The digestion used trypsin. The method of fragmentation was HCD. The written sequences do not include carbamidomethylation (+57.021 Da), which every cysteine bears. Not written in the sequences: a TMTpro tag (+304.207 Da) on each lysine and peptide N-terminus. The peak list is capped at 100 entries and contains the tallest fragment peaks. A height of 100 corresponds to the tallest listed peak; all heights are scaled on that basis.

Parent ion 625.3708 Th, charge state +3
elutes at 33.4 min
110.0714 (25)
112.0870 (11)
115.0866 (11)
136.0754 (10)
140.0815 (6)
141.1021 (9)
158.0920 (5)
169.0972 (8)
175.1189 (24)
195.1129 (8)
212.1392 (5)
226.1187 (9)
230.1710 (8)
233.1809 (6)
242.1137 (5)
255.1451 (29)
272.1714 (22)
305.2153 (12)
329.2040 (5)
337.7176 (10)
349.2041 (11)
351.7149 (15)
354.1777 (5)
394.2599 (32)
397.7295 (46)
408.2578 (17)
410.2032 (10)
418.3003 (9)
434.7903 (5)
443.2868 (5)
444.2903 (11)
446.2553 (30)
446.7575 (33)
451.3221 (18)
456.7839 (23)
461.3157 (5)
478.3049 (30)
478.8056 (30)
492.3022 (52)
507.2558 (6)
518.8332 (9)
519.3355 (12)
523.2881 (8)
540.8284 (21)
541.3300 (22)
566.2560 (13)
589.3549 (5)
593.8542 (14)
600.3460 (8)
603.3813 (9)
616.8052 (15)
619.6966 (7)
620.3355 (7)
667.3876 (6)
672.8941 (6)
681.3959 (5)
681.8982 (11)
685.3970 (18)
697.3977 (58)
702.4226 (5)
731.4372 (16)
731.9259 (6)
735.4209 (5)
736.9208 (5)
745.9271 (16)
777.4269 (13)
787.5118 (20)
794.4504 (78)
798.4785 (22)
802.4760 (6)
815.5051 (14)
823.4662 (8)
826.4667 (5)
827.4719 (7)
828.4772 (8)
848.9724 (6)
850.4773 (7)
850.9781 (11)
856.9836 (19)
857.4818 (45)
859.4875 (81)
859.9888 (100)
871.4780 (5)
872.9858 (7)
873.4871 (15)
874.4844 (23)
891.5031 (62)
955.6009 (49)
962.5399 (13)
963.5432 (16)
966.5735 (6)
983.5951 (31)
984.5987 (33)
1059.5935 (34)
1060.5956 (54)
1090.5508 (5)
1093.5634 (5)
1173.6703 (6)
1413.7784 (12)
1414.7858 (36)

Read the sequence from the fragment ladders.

Precursor: m/z 625.3708; charge: 3+; neutral mass: 1873.091 Da.

The y series is read from the C-terminus and starts from water plus a proton (19.018):
y1 175.1189: +156.1011 = R
y2 272.1714: +97.0525 = P
y 600.3460: +328.1746 = a gap (residues unknown)
y 697.3977: +97.0517 = P
y 794.4504: +97.0527 = P
y 891.5031: +97.0527 = P
y 962.5399: +71.0368 = A
y 1059.5935: +97.0536 = P
y 1413.7784: +354.1849 = a gap (residues unknown)
Interval from the last y ion to the full peptide (MH+): 460.32 = R with the terminal +304.21

Reading the b ions from the N-terminus, with a proton (1.007) as the start:
b1 461.3157: +460.3084 = R with the terminal +304.21
b 702.4226: +241.1069 = a gap (residues unknown)
b 815.5051: +113.0825 = L/I
b 983.5951: +168.0900 = a gap that may be A + P (this step gives no order)

So far the sequence reads R[gap 241.1069]LPAPPP[gap 328.1746]PR, with masses in place of the unread parts. L is written for L/I.

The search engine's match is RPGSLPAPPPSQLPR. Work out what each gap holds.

- PGS: calculated 241.106, observed 241.1069
- SQL: calculated 328.175, observed 328.1746
Calculated mass 1873.086 Da; observed 1873.091 Da.

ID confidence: 0.99
Peak assignments: 175.12 [y1 +R]; 272.17 [y2 +P]; 600.35 [y5 +SQL]; 697.40 [y6 +P]; 349.20 [y6^2]; 794.45 [y7 +P]; 397.73 [y7^2]; 891.50 [y8 +P]; 446.26 [y8^2]; 962.54 [y9 +A]; 1059.59 [y10 +P]; 1413.78 [y14]; 461.32 [b1 +R]; 702.42 [b4 +PGS]; 351.71 [b4^2]; 815.51 [b5 +L]; 408.26 [b5^2]; 456.78 [b6^2 +P]; 983.60 [b7 +A]; 492.30 [b7^2]; 540.83 [b8^2 +P]; 589.35 [b9^2 +P]; 681.40 [b11^2 +PS]; 158.09 [y1-17]; 255.15 [y2-17]; 777.43 [y7-17]; 873.49 [y8-18]; 874.48 [y8-17]; 685.40 [b4-17]; 798.48 [b5-17]; 966.57 [b7-17]; 787.51 [a5]; 955.60 [a7]; 619.70 [prec-17^3]; 141.10 [int PA-28]; 169.10 [int PA]; 195.11 [int PP]; 242.11 [int PGS]; 410.20 [int PPSQ]; 507.26 [int PPPSQ]; 523.29 [int PPSQL]; 620.34 [int PPPSQL]; 112.09 [imm(R-17)]; 305.22 [intact tag]; 446.76 [y8^2 isotope]; 541.33 [b8^2 isotope]; 963.54 [y9 isotope]; 984.60 [b7 isotope]